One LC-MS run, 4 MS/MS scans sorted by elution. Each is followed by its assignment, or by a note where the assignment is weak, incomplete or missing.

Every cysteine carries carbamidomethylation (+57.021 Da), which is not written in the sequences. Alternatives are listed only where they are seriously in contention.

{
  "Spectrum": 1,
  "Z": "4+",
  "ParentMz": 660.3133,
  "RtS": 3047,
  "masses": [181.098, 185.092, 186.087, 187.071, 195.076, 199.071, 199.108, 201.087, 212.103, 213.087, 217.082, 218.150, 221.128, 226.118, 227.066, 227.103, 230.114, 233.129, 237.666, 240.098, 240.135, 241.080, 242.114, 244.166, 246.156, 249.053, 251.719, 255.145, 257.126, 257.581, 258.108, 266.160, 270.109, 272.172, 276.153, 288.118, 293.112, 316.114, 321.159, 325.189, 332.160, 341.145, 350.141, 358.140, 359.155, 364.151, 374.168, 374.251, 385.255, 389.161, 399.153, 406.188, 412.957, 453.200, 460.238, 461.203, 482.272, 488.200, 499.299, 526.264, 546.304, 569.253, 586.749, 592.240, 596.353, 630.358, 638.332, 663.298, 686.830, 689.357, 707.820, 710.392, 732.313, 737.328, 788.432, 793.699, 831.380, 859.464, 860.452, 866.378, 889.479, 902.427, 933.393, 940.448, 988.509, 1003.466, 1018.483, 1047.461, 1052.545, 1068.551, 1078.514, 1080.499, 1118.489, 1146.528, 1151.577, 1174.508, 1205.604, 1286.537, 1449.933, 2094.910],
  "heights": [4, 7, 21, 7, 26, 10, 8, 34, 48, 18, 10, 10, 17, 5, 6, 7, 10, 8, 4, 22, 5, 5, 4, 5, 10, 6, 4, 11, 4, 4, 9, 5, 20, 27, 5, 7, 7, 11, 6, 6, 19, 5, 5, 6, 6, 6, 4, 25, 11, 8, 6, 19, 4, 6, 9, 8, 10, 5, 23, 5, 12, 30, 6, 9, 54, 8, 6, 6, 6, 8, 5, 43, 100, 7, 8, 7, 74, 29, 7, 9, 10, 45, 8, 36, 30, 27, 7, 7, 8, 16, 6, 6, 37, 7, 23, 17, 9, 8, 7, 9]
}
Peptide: NTVYLQMNSLRAEDTAVYYCAR
How sure: likely
Also possible: NSLYLQMNSLRAEDTAVYYCAR - unlikely
More than one sequence is compatible with the scan.
Neutral mass: 2637.224 Da
Assignments (top candidate):
b2-NH3 199.071
y2 246.156
internal-DTA-H2O 270.109
internal-DTA 288.118
internal-AED 316.114
y3-NH3 389.161
y3 406.188
b4-NH3 461.203
y4 569.253
y5 732.313
y6 831.380
y7 902.427
y8 1003.466
y9 1118.489

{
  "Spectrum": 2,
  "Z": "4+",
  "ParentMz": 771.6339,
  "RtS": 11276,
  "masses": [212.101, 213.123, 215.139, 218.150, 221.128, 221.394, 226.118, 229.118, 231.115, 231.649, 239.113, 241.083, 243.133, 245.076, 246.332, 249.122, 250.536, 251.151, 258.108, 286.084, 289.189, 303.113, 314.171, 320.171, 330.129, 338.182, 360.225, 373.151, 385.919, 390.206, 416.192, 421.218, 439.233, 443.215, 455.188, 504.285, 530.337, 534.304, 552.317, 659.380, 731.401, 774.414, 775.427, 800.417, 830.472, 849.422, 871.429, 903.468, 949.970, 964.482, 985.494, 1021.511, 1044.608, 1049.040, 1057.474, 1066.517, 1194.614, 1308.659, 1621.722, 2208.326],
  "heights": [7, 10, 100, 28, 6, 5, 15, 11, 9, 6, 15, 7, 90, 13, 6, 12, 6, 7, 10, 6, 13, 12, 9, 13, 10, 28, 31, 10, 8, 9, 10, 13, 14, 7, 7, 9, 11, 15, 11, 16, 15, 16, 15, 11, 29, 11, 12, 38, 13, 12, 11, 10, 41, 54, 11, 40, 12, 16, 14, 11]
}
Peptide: LEAELGNMQGLVEDFKNKYEDEINKR via the M+1 peak
How sure: likely
Also possible: LEAELGN[Deamidated]MQGLVEDFKNKYEDEINKR - unlikely
Taxon: Homo sapiens
Neutral mass: 3082.506 Da (M+1 peak)
Assignments (top candidate):
a2 215.139
internal-VE 229.118
b2 243.133
internal-ED 245.076
internal-GNM 303.113
b3 314.171
internal-EAE 330.129
b4 443.215
y4 530.337
internal-KNKY 534.304
y5 659.380
y6 774.414
y7 903.468
y17++ 1049.040
y8 1066.517
y9 1194.614
y10 1308.659

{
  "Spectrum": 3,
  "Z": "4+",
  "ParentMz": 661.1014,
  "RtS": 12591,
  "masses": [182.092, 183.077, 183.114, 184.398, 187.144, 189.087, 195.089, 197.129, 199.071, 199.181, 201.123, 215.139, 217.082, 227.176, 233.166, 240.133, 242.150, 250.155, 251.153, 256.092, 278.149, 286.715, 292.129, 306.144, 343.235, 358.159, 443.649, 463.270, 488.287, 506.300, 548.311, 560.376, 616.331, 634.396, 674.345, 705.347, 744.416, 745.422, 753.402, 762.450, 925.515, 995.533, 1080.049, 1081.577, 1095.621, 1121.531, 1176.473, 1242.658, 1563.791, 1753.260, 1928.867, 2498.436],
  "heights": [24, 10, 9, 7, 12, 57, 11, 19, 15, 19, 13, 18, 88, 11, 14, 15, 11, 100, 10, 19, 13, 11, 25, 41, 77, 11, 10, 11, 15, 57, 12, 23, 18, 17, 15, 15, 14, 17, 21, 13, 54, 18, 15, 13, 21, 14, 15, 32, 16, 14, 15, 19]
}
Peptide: TDTGFLQTLGHNLFGIYQKYPVK via the M+1 peak
How sure: probable
PTMs: none
Chemical formula: C124H186N30O34
Bond coverage: 7 of 22
Taxon: Homo sapiens
Neutral mass: 2640.376 Da (M+1 peak)
Order taken from the database: T1-D2, T3-F14, G15-I16, P21-K23
Assignments:
a2 189.087
b2-H2O 199.071
b2 217.082
internal-TGF 306.144
y3 343.235
y4-H2O 488.287
y4 506.300
y9++ 548.311
y5 634.396
y6-NH3 745.422
y6 762.450
y7 925.515
y9 1095.621

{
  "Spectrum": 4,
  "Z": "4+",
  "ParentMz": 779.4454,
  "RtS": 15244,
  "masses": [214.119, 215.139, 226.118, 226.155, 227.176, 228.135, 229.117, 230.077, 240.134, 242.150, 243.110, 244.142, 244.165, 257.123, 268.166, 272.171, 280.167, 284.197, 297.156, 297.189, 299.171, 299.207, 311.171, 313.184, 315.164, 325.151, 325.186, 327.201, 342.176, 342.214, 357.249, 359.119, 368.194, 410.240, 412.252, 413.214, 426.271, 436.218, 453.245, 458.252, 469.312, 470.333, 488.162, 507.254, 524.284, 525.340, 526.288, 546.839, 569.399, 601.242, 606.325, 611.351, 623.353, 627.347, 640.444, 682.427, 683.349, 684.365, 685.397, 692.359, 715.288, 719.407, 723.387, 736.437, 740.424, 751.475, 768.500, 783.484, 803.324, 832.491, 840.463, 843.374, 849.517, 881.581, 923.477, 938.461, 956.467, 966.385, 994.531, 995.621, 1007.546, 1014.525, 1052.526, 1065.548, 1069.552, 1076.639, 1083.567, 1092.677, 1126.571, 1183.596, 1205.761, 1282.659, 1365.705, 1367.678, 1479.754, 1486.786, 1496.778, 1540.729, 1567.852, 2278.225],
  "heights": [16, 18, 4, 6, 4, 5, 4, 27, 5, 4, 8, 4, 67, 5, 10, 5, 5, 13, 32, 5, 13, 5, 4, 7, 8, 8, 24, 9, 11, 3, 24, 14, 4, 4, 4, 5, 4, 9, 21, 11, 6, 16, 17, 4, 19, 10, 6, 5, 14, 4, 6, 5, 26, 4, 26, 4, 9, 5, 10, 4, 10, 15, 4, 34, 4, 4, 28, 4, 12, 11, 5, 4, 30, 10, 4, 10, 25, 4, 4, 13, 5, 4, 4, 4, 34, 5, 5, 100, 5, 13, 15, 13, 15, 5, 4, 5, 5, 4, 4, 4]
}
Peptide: NDEELNKLLGGVTIAQGGVLPNIQAVLLPK via the M+1 peak
How sure: probable
PTMs: none
Chemical formula: C139H237N37O43
Bond coverage: 21 of 29
Neutral mass: 3113.752 Da (M+1 peak)
Order taken from the database: N1-D2, K7-L8, I14-V19, P29-K30
Assignments:
internal-GGV 214.119
internal-TI 215.139
y2-H2O 226.155
internal-LL 227.176
internal-LN 228.135
b2 230.077
internal-IQ 242.150
internal-QGG 243.110
y2 244.165
internal-AQG 257.123
internal-LLG 284.197
internal-QAV 299.171
internal-IAQ 313.184
internal-GGVT 315.164
internal-LPN 325.186
internal-LGGV 327.201
internal-QGGV 342.176
y3 357.249
b3 359.119
internal-IQAV 412.252
internal-PNIQ 453.245
internal-LNKL 469.312
y4 470.333
b4 488.162
internal-PNIQA 524.284
y10++ 546.839
y5 569.399
b5 601.242
internal-PNIQAV 623.353
y6 640.444
b13-H2O++ 683.349
b13++ 692.359
b6 715.288
y7-NH3 751.475
y7 768.500
y8 881.581
b8-H2O 938.461
b8 956.467
y9 995.621
b9-NH3 1052.526
b9 1069.552
y10 1092.677
b10 1126.571
b11 1183.596
y11 1205.761
b12 1282.659
b13-H2O 1365.705
b14-NH3 1479.754

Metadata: In terms of species, the sample is from Homo sapiens. Proteolysis: trypsin. How were the ions fragmented? By HCD.